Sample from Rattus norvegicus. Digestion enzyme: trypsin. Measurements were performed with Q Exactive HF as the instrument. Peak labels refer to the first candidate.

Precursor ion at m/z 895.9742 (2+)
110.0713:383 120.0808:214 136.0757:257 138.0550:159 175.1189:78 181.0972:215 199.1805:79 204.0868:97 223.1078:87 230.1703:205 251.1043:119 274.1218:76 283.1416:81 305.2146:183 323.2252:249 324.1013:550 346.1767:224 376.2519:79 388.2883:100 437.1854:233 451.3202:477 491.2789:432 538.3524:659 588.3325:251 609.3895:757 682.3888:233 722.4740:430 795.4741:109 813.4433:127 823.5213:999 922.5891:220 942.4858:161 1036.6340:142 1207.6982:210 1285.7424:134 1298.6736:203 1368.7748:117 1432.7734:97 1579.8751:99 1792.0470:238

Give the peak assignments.
451.3202 (y1 +K[+304.2071]) | 538.3524 (y2 +S) | 609.3895 (y3 +A) | 722.4740 (y4 +L) | 823.5213 (y5 +T) | 922.5891 (y6 +V) | 1036.6340 (y7 +N) | 1207.6982 (y9 +GN) | 324.1013 (b2 +YC[+57.0215]) | 437.1854 (b3 +L) | 274.1218 (int C[+57.0215]L) | 120.0808 (Imm-F) | 136.0757 (Imm-Y) | 305.2146 (intact tag)

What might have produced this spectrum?
YC[+57.0215]LFGNNVTLASK[+304.2071], 0.99

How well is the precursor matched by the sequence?
Taking 895.9751 as the calculated m/z, the error equals -1.1 ppm.